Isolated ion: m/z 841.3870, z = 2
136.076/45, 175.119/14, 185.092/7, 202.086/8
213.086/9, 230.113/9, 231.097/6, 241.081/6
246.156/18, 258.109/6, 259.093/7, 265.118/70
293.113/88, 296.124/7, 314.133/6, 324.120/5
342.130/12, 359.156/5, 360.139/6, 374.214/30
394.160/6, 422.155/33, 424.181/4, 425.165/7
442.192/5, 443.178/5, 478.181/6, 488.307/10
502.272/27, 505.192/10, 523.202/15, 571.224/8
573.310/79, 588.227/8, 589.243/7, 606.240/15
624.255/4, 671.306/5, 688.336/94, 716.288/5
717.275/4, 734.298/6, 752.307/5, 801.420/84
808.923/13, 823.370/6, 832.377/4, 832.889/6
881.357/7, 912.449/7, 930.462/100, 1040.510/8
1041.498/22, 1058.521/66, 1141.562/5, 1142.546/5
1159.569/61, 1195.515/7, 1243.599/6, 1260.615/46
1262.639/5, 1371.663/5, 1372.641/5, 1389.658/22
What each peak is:
m/z 136.076: imm Y
m/z 175.119: y1
m/z 213.086: int ET-H2O
m/z 230.113: int TQ
m/z 231.097: int ET
m/z 241.081: int EE-H2O
m/z 246.156: y2
m/z 258.109: int QE
m/z 259.093: int EE
m/z 265.118: a2
m/z 293.113: b2
m/z 342.130: int EET-H2O
m/z 359.156: int TQE
m/z 360.139: int EET
m/z 374.214: y3
m/z 394.160: a3
m/z 422.155: b3
m/z 502.272: y4
m/z 505.192: b4-H2O
m/z 523.202: b4
m/z 573.310: y5
m/z 606.240: b5-H2O
m/z 624.255: b5
m/z 671.306: y6-NH3
m/z 688.336: y6
m/z 734.298: b6-H2O
m/z 752.307: b6
m/z 801.420: y7
m/z 832.377: precursor-H2O++
m/z 881.357: b7
m/z 912.449: y8-H2O
m/z 930.462: y8
m/z 1040.510: y9-H2O
m/z 1041.498: y9-NH3
m/z 1058.521: y9
m/z 1141.562: y10-H2O
m/z 1142.546: y10-NH3
m/z 1159.569: y10
m/z 1243.599: y11-NH3
m/z 1260.615: y11
m/z 1372.641: y12-NH3
m/z 1389.658: y12
Proposed sequence: YEETTQELDAQQAR - 99%
Theoretical neutral mass: 1680.7591 Da
Precursor error: +0.2 ppm
Protein: tRNA-dihydrouridine(20) synthase [NAD(P)+]-like (DUS2, Q9NX74)
Species: Homo sapiens
Observed mass: 1680.759 Da
Order taken from the database: Y1-E2

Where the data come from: Organism(s): Homo sapiens. Fragmentation | HCD.